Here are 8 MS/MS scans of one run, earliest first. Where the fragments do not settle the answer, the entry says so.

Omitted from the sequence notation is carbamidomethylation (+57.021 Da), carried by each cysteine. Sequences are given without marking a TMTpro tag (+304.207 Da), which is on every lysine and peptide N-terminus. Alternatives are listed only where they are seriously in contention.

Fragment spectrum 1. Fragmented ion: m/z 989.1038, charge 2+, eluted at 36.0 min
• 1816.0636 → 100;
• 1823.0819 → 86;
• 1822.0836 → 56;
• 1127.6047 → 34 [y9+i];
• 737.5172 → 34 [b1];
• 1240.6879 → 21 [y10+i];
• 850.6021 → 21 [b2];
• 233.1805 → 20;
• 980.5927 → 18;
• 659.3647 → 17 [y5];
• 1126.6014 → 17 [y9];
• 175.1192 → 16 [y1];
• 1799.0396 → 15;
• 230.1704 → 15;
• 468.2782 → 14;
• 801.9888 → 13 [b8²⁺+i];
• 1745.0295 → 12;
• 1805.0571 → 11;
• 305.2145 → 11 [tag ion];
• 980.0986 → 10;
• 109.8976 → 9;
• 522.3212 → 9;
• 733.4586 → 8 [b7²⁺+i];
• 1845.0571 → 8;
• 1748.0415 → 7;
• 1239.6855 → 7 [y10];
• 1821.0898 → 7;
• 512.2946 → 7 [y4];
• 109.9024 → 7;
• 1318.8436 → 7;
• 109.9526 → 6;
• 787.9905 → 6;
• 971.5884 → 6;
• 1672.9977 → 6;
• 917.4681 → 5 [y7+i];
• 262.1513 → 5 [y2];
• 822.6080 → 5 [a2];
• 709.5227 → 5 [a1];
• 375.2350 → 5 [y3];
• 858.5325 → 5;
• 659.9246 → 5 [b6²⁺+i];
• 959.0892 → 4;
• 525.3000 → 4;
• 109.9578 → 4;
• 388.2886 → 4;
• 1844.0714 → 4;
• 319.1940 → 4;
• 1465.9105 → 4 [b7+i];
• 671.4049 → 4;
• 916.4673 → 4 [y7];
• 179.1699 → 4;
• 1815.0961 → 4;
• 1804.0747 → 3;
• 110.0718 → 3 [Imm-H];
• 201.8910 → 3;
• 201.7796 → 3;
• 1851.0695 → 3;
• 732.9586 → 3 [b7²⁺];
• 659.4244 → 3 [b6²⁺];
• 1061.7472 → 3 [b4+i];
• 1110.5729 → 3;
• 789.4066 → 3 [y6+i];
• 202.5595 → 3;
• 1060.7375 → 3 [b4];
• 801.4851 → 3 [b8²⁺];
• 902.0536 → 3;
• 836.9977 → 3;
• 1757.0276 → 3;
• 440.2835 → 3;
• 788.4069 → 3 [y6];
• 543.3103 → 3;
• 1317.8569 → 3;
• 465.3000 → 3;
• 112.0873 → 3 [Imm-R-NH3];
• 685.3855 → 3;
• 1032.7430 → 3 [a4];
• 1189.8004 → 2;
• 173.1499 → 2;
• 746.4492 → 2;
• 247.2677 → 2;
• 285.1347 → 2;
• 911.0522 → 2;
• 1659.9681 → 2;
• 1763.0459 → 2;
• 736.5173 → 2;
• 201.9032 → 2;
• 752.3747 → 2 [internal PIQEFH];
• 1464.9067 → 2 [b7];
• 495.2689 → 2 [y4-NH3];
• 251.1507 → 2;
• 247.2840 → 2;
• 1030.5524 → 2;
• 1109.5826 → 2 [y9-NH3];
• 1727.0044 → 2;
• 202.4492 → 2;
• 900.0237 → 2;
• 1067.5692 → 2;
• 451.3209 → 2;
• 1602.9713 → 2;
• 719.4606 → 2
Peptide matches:
- KLPIQEFHLSR with an M+1 precursor	0.99
Modified residues: only the fixed ones
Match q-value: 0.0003

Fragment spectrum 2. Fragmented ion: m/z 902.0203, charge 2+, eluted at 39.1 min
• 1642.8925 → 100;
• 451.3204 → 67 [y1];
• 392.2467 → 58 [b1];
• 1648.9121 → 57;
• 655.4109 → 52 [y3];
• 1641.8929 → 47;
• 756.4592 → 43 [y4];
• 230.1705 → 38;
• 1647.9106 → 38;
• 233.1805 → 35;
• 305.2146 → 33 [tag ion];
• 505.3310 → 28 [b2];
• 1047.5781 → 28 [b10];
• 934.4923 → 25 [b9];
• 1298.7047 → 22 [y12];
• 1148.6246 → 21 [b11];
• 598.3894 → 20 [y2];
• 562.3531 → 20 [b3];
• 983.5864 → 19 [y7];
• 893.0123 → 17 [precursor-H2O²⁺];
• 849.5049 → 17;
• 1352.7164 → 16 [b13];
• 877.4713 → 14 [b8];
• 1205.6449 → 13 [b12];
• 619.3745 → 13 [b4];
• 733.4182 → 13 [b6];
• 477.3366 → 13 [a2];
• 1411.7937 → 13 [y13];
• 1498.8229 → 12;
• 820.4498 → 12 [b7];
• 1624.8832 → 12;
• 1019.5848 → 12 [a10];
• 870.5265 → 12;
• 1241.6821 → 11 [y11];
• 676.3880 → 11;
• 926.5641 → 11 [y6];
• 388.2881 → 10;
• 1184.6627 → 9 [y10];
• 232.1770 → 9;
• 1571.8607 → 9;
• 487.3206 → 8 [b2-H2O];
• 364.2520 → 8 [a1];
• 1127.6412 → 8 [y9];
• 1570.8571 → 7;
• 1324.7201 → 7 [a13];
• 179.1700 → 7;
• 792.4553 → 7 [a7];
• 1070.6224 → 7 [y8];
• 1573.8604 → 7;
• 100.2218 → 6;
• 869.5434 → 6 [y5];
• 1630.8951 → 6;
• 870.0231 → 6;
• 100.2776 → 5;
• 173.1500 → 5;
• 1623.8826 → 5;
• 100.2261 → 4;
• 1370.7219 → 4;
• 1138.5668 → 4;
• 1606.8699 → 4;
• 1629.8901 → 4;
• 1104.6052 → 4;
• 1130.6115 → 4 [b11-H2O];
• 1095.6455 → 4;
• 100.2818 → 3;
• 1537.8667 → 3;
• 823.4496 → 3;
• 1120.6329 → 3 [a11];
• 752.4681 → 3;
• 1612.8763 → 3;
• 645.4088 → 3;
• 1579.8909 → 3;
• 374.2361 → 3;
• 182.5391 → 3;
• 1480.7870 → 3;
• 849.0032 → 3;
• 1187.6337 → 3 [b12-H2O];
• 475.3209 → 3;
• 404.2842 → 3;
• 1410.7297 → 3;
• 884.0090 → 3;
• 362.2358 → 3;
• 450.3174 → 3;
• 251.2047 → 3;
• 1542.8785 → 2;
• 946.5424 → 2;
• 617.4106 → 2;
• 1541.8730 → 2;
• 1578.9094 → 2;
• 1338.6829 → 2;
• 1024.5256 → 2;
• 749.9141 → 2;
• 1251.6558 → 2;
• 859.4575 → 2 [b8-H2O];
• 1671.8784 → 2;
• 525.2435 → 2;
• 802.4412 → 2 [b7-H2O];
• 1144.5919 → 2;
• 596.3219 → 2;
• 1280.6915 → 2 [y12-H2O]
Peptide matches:
- SLGGGGSGGLTGFK	0.99
Modified residues: only the fixed ones
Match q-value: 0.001
Specificity: one end was not made by the enzyme

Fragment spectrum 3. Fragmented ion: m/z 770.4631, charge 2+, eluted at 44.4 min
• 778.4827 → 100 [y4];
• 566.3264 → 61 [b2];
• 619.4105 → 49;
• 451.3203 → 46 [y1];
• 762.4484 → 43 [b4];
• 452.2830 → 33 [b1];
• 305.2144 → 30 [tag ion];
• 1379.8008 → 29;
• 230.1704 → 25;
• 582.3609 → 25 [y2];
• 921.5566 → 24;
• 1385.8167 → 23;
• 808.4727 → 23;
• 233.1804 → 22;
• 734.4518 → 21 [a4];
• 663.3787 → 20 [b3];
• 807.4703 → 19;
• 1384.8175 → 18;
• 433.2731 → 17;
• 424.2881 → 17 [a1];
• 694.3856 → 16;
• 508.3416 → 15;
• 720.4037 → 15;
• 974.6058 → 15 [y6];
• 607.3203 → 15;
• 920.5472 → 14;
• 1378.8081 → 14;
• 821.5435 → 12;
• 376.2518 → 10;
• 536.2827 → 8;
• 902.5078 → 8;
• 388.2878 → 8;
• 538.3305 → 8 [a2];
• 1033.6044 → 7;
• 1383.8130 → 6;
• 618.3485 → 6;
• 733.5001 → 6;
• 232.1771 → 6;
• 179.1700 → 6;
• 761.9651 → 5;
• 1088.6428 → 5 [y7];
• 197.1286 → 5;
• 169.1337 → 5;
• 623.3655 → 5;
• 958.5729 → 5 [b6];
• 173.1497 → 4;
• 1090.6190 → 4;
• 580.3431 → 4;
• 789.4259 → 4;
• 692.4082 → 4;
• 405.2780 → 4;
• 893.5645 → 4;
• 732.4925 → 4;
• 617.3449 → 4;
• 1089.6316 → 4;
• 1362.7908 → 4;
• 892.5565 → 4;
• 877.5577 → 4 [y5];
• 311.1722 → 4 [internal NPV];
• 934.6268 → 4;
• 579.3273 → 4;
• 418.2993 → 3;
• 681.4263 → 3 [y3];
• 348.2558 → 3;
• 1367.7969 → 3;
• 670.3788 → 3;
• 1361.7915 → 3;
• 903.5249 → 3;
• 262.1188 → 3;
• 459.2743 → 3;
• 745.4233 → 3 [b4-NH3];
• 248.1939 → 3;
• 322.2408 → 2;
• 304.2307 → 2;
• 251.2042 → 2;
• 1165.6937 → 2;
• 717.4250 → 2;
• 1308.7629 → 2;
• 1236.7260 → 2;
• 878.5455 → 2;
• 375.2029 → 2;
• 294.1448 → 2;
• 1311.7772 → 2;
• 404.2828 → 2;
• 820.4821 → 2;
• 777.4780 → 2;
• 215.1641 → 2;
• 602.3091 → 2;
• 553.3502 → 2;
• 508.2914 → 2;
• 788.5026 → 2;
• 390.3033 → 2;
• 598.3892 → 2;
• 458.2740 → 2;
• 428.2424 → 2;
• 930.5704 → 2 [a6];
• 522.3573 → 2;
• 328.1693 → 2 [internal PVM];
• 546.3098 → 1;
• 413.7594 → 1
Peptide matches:
- FNPVPVMK	0.99
Modified residues: only the fixed ones
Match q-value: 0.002
Specificity: one end was not made by the enzyme

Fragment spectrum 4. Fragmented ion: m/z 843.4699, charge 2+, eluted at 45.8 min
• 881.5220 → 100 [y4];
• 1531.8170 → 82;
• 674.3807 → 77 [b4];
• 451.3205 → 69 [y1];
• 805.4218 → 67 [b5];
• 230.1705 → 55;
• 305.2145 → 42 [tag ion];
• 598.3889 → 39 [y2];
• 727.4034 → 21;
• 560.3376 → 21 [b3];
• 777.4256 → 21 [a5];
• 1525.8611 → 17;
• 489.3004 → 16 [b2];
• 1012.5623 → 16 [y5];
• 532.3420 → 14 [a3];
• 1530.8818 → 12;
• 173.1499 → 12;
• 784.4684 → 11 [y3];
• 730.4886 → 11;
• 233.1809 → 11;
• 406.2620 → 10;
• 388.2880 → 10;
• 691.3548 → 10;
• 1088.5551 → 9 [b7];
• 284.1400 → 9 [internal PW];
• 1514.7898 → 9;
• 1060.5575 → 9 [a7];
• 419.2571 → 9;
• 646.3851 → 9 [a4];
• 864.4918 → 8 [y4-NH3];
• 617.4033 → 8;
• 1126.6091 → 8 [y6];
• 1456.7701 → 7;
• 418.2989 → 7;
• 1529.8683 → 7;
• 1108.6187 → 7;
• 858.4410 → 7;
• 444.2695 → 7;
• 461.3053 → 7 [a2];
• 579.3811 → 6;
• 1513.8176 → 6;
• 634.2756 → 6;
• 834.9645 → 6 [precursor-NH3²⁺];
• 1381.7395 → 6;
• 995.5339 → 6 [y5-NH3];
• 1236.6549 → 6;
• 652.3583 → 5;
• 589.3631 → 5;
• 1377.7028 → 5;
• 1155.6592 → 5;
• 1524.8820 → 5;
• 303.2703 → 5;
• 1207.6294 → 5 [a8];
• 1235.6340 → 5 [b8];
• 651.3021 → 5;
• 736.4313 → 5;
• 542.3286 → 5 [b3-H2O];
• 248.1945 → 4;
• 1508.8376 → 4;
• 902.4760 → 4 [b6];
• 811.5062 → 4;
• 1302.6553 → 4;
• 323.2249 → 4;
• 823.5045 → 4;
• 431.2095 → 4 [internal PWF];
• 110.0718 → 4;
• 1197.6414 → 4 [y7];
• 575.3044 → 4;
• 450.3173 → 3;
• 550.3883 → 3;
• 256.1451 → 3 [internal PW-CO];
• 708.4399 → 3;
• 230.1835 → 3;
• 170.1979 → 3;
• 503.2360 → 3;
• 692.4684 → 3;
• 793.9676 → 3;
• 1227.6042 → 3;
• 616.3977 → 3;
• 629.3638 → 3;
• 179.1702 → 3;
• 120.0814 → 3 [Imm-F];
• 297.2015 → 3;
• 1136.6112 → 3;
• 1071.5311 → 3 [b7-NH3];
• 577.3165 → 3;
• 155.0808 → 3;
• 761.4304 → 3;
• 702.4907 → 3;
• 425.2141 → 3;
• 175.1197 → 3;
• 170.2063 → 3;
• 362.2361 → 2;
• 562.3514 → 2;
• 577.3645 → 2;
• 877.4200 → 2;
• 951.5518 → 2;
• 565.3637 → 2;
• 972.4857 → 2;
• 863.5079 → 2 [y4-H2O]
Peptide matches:
- PSANMPWFK	0.99
Modified residues: only the fixed ones
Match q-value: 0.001
Specificity: one end was not made by the enzyme

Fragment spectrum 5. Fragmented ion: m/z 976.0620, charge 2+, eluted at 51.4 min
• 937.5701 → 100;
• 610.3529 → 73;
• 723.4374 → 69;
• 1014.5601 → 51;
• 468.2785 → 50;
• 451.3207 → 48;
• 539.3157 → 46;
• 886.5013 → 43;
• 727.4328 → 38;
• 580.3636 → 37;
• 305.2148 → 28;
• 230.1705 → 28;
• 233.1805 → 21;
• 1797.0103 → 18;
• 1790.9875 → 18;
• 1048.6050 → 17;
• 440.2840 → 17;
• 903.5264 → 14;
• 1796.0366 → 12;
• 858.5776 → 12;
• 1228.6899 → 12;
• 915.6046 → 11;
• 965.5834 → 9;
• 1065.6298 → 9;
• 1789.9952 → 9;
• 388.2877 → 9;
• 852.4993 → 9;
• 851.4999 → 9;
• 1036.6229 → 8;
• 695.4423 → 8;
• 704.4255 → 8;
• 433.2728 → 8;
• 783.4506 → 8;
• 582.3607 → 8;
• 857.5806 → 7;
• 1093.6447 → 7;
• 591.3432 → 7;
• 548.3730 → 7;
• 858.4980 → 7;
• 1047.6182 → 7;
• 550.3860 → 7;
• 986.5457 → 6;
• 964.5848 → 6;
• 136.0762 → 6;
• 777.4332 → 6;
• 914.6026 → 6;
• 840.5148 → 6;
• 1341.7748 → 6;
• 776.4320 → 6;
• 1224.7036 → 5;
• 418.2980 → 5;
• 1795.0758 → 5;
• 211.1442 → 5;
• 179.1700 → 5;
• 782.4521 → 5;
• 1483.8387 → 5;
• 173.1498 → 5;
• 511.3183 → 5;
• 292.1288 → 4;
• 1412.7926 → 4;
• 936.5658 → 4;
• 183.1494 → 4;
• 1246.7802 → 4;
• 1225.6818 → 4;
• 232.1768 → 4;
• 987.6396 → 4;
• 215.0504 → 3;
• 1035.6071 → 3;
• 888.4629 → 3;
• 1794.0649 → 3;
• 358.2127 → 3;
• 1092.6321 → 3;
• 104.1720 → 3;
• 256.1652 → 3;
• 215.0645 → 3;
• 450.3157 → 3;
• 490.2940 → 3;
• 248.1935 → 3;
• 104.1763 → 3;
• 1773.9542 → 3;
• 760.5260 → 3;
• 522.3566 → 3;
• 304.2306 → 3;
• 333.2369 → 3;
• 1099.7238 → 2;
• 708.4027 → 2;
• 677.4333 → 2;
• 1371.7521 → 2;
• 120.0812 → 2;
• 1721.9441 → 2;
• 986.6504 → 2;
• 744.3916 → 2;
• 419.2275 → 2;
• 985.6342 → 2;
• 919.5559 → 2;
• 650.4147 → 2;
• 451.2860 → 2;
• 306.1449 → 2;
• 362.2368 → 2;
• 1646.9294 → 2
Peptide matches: no peptide assigned

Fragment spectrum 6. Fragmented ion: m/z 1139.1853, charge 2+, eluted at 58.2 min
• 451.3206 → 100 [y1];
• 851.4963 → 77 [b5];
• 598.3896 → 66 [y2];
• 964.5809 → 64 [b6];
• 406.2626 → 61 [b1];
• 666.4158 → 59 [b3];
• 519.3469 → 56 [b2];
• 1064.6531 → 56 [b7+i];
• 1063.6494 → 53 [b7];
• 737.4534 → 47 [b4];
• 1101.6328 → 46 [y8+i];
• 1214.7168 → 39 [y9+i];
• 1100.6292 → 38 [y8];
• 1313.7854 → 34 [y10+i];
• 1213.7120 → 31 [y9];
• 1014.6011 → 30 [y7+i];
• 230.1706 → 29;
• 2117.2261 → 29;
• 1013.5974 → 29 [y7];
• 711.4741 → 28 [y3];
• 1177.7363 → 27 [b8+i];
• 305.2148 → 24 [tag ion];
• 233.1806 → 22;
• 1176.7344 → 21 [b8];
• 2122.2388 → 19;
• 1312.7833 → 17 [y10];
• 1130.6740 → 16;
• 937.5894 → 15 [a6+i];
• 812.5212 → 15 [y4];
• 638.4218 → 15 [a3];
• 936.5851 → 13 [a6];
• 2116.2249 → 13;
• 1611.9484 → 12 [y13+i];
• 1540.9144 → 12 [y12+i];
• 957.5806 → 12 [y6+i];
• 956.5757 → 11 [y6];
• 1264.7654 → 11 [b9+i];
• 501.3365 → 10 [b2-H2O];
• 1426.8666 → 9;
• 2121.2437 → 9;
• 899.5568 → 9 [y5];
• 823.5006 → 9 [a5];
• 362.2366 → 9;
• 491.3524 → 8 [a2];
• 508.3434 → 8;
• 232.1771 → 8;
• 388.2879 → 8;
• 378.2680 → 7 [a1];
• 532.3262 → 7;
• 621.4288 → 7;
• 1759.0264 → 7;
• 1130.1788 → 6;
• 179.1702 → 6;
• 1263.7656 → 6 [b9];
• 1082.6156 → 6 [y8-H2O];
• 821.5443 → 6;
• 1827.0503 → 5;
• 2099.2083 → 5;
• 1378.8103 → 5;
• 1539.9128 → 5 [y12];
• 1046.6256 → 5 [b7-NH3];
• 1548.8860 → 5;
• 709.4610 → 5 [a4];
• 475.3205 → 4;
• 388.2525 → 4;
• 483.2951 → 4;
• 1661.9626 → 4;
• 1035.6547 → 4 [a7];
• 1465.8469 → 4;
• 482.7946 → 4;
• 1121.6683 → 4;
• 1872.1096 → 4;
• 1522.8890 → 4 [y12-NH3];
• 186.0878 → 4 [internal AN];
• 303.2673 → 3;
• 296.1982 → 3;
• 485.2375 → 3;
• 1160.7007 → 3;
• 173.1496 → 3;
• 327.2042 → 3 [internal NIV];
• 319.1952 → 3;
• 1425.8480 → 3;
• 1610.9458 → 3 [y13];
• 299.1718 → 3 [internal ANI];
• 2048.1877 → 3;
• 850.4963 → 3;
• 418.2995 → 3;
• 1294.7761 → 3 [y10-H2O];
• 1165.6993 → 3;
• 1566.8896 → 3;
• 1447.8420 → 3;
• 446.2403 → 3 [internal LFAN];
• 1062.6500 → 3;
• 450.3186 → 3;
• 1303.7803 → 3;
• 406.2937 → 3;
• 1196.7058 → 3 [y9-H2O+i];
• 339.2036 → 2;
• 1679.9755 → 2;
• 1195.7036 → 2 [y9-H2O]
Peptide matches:
- TLFANIVLSGGSTLFK with an M+1 precursor	0.99
Modified residues: only the fixed ones
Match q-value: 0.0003

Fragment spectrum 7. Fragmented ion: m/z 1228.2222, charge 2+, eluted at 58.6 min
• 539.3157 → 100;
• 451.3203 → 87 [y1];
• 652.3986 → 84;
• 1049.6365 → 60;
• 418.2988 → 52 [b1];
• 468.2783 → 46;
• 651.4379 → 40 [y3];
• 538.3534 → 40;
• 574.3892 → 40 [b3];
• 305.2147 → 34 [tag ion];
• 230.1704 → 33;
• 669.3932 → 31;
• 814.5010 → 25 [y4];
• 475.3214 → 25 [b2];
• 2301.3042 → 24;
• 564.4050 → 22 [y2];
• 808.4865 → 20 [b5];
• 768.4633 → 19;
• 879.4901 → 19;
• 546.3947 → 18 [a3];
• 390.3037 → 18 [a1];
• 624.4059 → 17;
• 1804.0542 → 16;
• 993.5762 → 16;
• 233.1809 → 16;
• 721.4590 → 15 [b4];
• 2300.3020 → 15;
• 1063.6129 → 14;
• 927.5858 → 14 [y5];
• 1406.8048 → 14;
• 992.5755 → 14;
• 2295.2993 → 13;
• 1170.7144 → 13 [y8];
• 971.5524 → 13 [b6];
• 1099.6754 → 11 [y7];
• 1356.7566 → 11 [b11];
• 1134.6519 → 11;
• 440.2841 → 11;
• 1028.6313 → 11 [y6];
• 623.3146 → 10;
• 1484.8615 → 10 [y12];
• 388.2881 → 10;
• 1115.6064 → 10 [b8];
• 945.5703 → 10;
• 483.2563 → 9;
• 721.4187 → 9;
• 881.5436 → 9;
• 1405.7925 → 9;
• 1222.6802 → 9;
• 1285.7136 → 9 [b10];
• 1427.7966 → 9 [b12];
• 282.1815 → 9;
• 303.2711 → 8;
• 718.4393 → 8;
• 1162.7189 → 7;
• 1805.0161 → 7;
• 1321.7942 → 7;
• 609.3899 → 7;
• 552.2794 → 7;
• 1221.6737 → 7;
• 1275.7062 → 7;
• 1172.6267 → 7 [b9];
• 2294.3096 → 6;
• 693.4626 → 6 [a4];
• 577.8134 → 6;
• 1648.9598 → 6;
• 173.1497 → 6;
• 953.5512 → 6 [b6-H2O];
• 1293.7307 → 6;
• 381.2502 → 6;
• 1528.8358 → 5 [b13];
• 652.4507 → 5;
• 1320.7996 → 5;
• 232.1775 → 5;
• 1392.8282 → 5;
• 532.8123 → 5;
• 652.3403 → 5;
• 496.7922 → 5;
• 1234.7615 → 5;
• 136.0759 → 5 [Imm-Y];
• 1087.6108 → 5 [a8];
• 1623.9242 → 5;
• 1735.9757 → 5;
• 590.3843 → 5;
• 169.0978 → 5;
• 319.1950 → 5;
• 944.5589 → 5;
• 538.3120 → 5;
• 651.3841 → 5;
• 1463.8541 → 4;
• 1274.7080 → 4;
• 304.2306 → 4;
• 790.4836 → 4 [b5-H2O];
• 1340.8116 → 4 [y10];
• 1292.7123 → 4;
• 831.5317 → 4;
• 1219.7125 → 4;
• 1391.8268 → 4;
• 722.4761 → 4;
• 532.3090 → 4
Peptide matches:
- IGVFSYGSGLAATLYSLK	0.90
Modified residues: only the fixed ones
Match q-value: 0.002

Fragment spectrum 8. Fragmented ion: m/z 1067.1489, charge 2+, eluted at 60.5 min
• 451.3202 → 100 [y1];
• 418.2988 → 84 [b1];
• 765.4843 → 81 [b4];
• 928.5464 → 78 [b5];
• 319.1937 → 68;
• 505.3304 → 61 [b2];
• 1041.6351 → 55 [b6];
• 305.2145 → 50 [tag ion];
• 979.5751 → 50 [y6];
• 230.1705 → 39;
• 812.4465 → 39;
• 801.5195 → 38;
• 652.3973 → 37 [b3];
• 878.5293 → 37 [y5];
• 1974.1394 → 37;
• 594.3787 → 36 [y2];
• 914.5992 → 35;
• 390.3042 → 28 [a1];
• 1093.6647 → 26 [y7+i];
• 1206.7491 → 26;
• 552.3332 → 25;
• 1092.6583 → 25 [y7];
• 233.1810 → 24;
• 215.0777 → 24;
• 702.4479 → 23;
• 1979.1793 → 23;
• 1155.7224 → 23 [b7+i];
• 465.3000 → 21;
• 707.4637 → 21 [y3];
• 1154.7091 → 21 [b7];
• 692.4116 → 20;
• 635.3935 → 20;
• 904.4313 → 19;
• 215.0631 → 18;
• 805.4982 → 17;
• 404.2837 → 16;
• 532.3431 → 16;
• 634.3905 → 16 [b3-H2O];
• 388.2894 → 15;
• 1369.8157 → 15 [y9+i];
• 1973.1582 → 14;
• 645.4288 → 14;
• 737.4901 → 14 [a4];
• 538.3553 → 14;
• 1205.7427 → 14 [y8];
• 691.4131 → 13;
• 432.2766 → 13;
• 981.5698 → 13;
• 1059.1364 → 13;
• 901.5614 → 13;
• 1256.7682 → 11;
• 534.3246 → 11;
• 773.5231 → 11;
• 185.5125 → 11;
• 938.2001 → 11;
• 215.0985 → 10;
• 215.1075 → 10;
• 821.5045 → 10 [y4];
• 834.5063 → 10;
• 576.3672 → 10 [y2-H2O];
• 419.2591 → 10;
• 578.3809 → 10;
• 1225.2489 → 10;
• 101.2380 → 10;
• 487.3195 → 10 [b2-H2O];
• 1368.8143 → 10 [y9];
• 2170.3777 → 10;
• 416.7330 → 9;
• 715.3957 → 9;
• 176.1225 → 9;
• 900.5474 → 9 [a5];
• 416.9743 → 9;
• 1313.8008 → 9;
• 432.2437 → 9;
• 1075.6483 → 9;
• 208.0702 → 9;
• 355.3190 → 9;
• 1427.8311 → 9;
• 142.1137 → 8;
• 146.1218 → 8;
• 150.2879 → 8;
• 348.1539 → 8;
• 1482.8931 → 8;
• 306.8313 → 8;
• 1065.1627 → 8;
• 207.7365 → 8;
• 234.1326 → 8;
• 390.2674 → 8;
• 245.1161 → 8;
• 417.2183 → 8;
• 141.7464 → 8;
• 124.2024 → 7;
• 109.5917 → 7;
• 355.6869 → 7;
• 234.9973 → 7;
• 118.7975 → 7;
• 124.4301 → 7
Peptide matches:
- LSFLYLITGNLE(me)K	0.90
Modified residues: methylation on E12
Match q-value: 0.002

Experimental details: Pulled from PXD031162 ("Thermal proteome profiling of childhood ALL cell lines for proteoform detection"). Sample from Homo sapiens. Proteins were digested with trypsin. The peptide ions were fragmented by HCD; the mass spectrometer was Q Exactive HF.